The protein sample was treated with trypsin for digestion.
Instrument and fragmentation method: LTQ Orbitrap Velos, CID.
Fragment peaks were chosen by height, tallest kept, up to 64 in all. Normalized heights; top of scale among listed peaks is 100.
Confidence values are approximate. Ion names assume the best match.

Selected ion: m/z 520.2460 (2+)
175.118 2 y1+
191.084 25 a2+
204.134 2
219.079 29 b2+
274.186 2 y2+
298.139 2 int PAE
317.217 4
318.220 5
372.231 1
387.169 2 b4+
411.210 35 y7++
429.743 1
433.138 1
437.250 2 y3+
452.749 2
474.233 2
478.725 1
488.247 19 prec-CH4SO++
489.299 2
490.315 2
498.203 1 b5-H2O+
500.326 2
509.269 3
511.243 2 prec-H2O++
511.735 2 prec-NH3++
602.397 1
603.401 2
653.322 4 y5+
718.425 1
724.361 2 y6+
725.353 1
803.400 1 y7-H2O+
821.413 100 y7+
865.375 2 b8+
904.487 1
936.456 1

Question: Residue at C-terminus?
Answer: The residue is arginine (R).

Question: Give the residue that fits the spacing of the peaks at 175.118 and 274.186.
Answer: The residue mass of valine (V) is 99.068, which matches the gap of 99.068.

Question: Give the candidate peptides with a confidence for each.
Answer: M(ox)APAESYVR (99%)